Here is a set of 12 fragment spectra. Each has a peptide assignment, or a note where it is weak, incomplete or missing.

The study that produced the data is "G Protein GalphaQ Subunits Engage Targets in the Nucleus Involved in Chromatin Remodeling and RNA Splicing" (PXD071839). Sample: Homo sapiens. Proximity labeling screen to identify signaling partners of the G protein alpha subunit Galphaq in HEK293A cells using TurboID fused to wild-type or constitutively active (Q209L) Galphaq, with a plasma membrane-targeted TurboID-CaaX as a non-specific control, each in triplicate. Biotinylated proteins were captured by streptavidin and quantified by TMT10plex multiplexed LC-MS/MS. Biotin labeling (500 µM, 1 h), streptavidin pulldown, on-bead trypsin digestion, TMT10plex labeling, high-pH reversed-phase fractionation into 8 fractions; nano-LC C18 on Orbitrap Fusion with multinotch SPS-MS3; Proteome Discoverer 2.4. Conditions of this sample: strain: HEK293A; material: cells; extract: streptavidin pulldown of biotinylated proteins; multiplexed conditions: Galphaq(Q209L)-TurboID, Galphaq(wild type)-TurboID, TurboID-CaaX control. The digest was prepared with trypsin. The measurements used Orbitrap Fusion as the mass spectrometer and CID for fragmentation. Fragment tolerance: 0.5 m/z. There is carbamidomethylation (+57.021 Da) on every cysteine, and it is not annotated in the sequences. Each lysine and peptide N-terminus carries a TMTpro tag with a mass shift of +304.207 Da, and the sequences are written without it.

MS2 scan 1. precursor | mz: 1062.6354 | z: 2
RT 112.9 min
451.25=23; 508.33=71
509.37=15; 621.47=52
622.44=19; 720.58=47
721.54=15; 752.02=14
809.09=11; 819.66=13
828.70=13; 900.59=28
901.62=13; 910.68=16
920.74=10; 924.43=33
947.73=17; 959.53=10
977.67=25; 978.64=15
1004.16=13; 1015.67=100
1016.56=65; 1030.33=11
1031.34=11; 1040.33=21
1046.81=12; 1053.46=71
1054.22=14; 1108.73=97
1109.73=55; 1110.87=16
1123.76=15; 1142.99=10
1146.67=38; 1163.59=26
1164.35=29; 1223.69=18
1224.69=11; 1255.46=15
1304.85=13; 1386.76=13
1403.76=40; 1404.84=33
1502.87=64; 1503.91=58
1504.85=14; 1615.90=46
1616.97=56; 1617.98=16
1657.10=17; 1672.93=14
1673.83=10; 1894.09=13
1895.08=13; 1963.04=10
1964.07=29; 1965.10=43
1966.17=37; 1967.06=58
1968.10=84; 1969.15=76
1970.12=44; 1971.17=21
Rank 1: YKDMGTVVLGK isolated at M+1
Reliability: 99%
Also possible: n/a
Peak assignments: y1 (451.25), y2 (508.33), y3 (621.47), y4 (720.58), y5 (819.66), y6 (920.74), y7 (977.67), y8 (1108.73), y9 (1223.69), y10^2 (828.70), b2 (900.59), b3 (1015.67), b4 (1146.67), b6 (1304.85), b7 (1403.76), b8 (1502.87), b8^2 (752.02), b9 (1615.90), b10 (1672.93), b7-17 (1386.76), prec-18^2 (1053.46), y2 13C (509.37), y3 13C (622.44), y4 13C (721.54), b2 13C (901.62), y7 13C (978.64), b3 13C (1016.56), y8 13C (1109.73), y9 13C (1224.69), b7 13C (1404.84), b8 13C (1503.91), b9 13C (1616.97), b10 13C (1673.83)

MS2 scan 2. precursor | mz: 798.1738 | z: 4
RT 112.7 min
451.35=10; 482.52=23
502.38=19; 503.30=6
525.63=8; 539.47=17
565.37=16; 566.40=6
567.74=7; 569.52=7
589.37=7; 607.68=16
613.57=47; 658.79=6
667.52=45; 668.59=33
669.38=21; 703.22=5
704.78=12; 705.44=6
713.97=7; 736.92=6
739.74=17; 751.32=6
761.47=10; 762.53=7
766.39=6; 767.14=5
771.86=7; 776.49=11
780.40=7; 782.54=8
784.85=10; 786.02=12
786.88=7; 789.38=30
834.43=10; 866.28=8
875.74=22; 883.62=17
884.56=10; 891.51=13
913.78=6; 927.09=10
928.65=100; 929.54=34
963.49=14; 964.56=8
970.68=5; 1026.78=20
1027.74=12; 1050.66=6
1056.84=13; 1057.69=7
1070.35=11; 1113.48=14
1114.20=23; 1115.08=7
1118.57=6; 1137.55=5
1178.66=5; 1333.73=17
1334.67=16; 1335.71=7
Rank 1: SNQSLGWGDSSKPVSSPDWNK isolated at M+1
Reliability: 98%
Also possible: n/a
Peak assignments: y1 (451.35), y2 (565.37), y3 (751.32), y4 (866.28), y5 (963.49), y5^2 (482.52), y6 (1050.66), y7 (1137.55), y7^2 (569.52), y9 (1333.73), y9^2 (667.52), y10^2 (883.62), y11^2 (927.09), y12^2 (970.68), y14^2 (1056.84), y14^3 (704.78), y16^3 (786.02), b5 (834.43), b6 (891.51), b7^2 (539.47), b12^2 (928.65), b14^2 (1026.78), b15^2 (1070.35), b16^2 (1113.48), y2 13C (566.40), y5 13C (964.56), y9 13C (1334.67)

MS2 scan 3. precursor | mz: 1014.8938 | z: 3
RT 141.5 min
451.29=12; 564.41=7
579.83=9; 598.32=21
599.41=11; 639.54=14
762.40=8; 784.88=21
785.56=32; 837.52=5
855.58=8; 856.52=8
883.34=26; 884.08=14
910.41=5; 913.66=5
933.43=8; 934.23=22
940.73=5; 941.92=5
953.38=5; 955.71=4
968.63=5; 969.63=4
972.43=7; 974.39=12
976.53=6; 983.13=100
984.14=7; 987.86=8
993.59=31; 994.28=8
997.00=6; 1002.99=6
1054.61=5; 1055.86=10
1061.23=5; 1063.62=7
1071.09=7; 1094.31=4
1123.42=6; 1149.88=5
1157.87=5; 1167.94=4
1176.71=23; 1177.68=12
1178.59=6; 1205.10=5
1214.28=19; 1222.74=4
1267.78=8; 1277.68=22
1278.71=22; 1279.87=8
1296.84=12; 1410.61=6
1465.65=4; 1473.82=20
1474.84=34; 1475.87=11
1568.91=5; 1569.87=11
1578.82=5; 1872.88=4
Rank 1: AELQTESLTPVPNSGSSALGSLFK isolated at M+1
Reliability: 65%
Also possible: AELQTESLTPVPN(+0.98)SGSSALGSLFK (confidence 20%)
Peak assignments for the leading candidate: y1 (451.29), y2 (598.32), y5 (855.58), y6 (968.63), y13 (1568.91), y13^2 (784.88), y15^2 (883.34), y16^2 (933.43), b6 (976.53), b7 (1063.62), b8 (1176.71), b9 (1277.68), b9^2 (639.54), b11 (1473.82), b19^2 (1094.31), b22^2 (1222.74), y5-18 (837.52), y2 13C (599.41), b8 13C (1177.68), b9 13C (1278.71)

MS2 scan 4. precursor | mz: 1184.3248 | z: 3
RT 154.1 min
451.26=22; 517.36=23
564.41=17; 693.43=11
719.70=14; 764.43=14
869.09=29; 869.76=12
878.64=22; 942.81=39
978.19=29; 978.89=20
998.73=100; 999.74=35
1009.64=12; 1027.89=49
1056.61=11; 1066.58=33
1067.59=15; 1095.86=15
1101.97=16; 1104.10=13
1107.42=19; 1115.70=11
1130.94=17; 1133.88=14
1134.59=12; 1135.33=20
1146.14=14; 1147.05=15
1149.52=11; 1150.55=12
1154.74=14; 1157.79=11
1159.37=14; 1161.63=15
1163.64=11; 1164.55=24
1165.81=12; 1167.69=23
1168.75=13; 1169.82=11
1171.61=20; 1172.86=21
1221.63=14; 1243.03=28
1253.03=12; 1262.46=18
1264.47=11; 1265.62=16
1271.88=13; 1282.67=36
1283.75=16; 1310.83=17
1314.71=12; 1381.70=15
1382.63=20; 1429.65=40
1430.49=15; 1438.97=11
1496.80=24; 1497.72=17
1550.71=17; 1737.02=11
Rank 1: LVPLSAIPGSVVAEVFAVDVDTGMNAELK isolated at M+1
Reliability: 99%
Also possible: n/a
Peak assignments: y1 (451.26), y2 (564.41), y3 (693.43), y4 (764.43), y5 (878.64), y6 (1009.64), y7 (1066.58), y8 (1167.69), y9 (1282.67), y10 (1381.70), y11 (1496.80), b2 (517.36), b7 (998.73), b8 (1095.86), b15 (1737.02), b15^2 (869.09), b16^2 (942.81), b17^2 (978.19), b18^2 (1027.89), b22^2 (1243.03), b26^2 (1429.65), y9-17 (1265.62), b23-18^2 (1262.46), a11 (1310.83), b7 13C (999.74), y7 13C (1067.59), y8 13C (1168.75), y9 13C (1283.75), y11 13C (1497.72)

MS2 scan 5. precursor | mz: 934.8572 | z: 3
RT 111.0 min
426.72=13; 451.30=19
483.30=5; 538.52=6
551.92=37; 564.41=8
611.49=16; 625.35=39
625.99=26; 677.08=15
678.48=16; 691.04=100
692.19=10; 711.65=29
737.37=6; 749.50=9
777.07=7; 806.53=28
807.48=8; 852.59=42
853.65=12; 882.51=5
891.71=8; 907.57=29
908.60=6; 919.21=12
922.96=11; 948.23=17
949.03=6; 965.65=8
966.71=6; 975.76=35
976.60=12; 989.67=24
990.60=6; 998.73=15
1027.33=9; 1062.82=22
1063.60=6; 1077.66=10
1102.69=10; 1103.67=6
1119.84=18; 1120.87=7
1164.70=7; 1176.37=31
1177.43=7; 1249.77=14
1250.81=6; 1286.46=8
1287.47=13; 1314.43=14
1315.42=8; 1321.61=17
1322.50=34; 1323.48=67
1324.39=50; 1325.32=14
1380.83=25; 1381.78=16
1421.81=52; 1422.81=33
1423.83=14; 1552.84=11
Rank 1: KDIHFMPCSGLTGANLK isolated at M+1
Reliability: 80%
Also possible: KDIHFMPCSGLTGANIK isolated at M+1 (confidence 15%)
Peak assignments for the leading candidate: y1 (451.30), y2 (564.41), y3 (678.48), y4 (749.50), y5 (806.53), y6 (907.57), y8 (1077.66), y9 (1164.70), y11 (1421.81), y11^2 (711.65), y12 (1552.84), y12^2 (777.07), y14^2 (919.21), y15^2 (975.76), b2 (852.59), b2^2 (426.72), b3 (965.65), b3^2 (483.30), b4 (1102.69), b4^2 (551.92), b5 (1249.77), b5^2 (625.35), b6 (1380.83), b6^2 (691.04), b10^2 (891.71), b11^2 (948.23), b12^2 (998.73), b13^2 (1027.33), b14^2 (1062.82), b15^2 (1119.84), b16^2 (1176.37), b10-18^2 (882.51), b12-18^2 (989.67), y5 13C (807.48), b2 13C (853.65), y6 13C (908.60), b3 13C (966.71), b4 13C (1103.67), b5 13C (1250.81), b6 13C (1381.78), y11 13C (1422.81)

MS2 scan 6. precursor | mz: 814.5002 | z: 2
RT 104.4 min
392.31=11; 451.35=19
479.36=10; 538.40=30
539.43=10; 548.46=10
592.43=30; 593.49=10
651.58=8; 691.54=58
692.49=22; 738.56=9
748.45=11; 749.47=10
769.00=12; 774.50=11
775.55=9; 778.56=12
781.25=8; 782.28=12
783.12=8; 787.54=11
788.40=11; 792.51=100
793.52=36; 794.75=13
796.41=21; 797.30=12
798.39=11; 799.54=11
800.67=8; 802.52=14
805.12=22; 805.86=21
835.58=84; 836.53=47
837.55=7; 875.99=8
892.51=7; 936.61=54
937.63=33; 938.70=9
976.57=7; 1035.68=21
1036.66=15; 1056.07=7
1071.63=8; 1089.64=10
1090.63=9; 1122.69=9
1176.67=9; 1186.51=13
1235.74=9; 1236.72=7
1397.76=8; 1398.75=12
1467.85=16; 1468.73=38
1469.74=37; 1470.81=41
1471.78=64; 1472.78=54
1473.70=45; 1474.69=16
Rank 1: SSLVTPSISK isolated at M+1
Reliability: 99%
Also possible: n/a
Peak assignments: y2 (538.40), y3 (651.58), y4 (738.56), y5 (835.58), y6 (936.61), y7 (1035.68), y9 (1235.74), b1 (392.31), b2 (479.36), b3 (592.43), b4 (691.54), b5 (792.51), b7 (976.57), b8 (1089.64), b9 (1176.67), b5-18 (774.50), b8-18 (1071.63), y1 or a2 (451.35), prec-18^2 (805.12), y2 13C (539.43), b3 13C (593.49), b4 13C (692.49), b5 13C (793.52), y5 13C (836.53), y6 13C (937.63), y7 13C (1036.66), b8 13C (1090.63), y9 13C (1236.72)

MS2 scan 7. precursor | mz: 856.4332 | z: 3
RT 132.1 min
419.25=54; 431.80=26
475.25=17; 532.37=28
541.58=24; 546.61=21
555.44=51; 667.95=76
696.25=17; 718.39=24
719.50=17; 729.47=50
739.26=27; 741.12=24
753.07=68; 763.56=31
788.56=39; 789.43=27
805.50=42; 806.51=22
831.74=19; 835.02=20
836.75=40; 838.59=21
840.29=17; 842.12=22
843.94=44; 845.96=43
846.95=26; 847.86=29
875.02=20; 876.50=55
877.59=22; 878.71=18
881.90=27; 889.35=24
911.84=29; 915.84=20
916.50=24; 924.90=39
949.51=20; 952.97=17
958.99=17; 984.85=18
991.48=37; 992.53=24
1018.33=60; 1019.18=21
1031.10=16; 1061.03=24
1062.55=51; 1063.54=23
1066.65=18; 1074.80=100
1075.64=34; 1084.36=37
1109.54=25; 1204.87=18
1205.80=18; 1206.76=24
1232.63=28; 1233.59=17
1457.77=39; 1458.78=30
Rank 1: ISYHGSCPQGLADSAWIPFR isolated at M+1
Reliability: 99%
Also possible: n/a
Peak assignments: y3 (419.25), y4 (532.37), y5 (718.39), y6 (789.43), y7 (876.50), y8 (991.48), y9 (1062.55), y11 (1232.63), y13 (1457.77), y13^2 (729.47), y16^2 (881.90), b4 (805.50), b5^2 (431.80), b6 (949.51), b6^2 (475.25), b7 (1109.54), b7^2 (555.44), b9^2 (667.95), b10^2 (696.25), b11^2 (753.07), b12^2 (788.56), b13^2 (845.96), b14^2 (889.35), b15^2 (924.90), b16^2 (1018.33), b17^2 or y19^2 (1074.80), b4 13C (806.51), y7 13C (877.59), y8 13C (992.53), y9 13C (1063.54), y11 13C (1233.59), y13 13C (1458.78)

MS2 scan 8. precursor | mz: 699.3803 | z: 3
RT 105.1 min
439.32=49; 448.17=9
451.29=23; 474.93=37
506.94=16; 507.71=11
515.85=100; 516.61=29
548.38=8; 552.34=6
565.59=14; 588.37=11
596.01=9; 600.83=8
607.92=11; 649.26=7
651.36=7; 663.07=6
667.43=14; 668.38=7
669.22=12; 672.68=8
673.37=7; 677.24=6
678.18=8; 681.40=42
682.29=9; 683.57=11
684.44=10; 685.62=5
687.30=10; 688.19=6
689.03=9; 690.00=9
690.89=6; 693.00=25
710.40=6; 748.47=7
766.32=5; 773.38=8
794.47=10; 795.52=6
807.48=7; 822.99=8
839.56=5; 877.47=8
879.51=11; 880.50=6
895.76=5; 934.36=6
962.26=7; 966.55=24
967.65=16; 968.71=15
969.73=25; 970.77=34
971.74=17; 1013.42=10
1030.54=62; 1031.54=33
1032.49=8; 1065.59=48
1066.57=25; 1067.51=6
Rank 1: NFDLTAVPCANHK isolated at M+1
Reliability: 99%
Also possible: n/a
Peak assignments: y1 (451.29), y2 (588.37), y4 (773.38), y6 (1030.54), y6^2 (515.85), y7^2 (565.59), y8^2 (600.83), y9^2 (651.36), b3 (681.40), b4 (794.47), b6 (966.55), b7 (1065.59), b12^2 (822.99), b2-18 (548.38), b5-18 (877.47), b6-18^2 (474.93), prec-18^3 (693.00), b3 13C (682.29), b4 13C (795.52), b6 13C (967.65), y6 13C (1031.54), b7 13C (1066.57)

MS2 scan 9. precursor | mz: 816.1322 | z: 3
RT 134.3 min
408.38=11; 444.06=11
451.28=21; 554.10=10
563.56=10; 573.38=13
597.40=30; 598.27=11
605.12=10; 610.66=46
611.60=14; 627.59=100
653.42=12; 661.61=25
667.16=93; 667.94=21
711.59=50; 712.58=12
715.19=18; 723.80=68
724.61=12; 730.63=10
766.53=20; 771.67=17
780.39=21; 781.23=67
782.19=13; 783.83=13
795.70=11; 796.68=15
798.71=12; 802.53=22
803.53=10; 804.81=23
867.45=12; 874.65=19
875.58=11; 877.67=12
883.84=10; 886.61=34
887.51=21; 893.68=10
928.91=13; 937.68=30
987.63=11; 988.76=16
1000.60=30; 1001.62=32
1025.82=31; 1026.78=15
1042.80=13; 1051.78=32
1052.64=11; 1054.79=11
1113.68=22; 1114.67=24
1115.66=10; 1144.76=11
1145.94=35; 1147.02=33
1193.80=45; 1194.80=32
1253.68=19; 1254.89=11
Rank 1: RETTVSQ(+0.98)LLINPTDLDIGR
Reliability: 15%
Also possible: RETTVSQLLIN(+0.98)PTDLDIGR (confidence 10%); RETTVSQLLINPTDLDIGR isolated at M+1 (confidence 10%); other (confidence 65%)
Peak assignments for the leading candidate: y5 (573.38), y8 (886.61), y9 (1000.60), y10 (1113.68), b9^2 (667.16), b10^2 (723.80), b11^2 (781.23), b14^2 (937.68), b16^2 (1051.78), b5-17 (874.65), b10-18^2 (715.19), b16-18^2 (1042.80), b5-17 13C (875.58), y8 13C (887.51)

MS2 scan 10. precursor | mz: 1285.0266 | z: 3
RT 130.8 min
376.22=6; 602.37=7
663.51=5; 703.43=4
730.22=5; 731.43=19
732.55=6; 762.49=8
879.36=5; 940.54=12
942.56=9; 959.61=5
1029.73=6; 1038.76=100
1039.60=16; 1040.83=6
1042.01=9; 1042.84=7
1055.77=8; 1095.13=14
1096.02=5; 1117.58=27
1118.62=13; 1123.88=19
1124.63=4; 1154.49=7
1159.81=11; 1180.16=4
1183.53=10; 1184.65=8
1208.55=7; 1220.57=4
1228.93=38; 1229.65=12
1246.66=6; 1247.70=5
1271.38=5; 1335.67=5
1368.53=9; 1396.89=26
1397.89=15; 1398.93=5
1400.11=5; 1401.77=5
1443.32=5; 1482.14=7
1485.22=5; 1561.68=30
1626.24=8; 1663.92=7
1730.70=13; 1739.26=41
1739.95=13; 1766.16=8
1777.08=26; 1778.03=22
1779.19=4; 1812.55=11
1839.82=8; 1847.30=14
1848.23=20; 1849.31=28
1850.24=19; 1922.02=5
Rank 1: APEEPNIQVN(+0.98)PLGIPVNSKEPEEVATCVGR
Reliability: 55%
Also possible: APEEPNIQVNPLGIPVNSKEPEEVATCVGR isolated at M+1 (confidence 20%); APEEPNIQVNPLGIPVN(+0.98)SKEPEEVATCVGR (confidence 5%); other (confidence 20%)
Peak assignments for the leading candidate: y6 (663.51), y7 (762.49), y10 (1117.58), y11 (1246.66), y14^2 (940.54), y16^2 (1038.76), y17^2 (1095.13), y18^2 (1123.88), y19^2 (1180.16), y20^2 (1228.93), y22^2 (1335.67), y26^2 (1561.68), y26^3 (1042.01), y27^2 (1626.24), y29^2 (1739.26), b1 (376.22), b3 (602.37), b4 (731.43), b6 (942.56), b7 (1055.77), b8 (1183.53), b22^2 (1482.14), b29^2 (1839.82), y11-17 (1229.65), y16-18^2 (1029.73), a4 (703.43), b4 13C (732.55), y10 13C (1118.62), b8 13C (1184.65), y11 13C (1247.70)

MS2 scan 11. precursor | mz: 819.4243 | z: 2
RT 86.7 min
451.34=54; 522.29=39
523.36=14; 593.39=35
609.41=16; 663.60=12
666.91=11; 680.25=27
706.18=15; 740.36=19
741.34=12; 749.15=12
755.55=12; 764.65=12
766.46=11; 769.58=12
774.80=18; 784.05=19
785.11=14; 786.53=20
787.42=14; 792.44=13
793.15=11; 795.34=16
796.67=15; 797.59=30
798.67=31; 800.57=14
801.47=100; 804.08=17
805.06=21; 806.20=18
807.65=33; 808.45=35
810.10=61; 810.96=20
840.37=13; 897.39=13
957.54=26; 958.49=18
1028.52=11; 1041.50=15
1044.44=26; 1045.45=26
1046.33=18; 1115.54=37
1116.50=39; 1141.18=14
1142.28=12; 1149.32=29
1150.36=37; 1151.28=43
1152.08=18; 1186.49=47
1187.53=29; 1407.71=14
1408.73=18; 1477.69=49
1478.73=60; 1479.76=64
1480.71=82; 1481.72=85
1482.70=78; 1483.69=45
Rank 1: GCSACGFAAK isolated at M+1
Reliability: 99%
Also possible: n/a
Peak assignments: y1 (451.34), y3 (593.39), y4 (740.36), y5 (797.59), y6 (957.54), y7 (1028.52), y8 (1115.54), b3 (609.41), b4 (680.25), b5 (840.37), b6 (897.39), b7 (1044.44), b9 (1186.49), b2 or y2 (522.29), prec-18^2 (810.10), y4 13C (741.34), y6 13C (958.49), b9 13C (1187.53)

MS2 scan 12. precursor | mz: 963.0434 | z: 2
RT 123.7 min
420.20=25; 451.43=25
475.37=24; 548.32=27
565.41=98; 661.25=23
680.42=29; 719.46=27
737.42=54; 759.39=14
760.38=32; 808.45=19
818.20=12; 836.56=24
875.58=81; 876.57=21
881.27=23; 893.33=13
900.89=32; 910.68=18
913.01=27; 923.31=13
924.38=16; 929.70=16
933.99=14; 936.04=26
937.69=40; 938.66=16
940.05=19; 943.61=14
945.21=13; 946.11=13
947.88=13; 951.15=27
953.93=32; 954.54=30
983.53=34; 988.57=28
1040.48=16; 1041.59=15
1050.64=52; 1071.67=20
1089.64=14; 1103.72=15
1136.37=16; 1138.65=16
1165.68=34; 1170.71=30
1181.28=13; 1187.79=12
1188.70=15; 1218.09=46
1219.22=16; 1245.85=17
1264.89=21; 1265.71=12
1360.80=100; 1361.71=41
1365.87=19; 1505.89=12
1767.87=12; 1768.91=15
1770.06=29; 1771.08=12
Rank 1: DQIVDLTVGN(+0.98)NK
Reliability: 99%
Also possible: n/a
Peak assignments: y1 (451.43), y2 (565.41), y3 (680.42), y4 (737.42), y5 (836.56), y6 (937.69), y7 (1050.64), y8 (1165.68), y11 (1505.89), b1 (420.20), b2 (548.32), b4 (760.38), b5 (875.58), b6 (988.57), b7 (1089.64), b8 (1188.70), b9 (1245.85), b10 (1360.80), y4-18 (719.46), b7-18 (1071.67), b8-18 (1170.71), prec-18^2 (953.93), b5 13C (876.57), y6 13C (938.66), b10 13C (1361.71)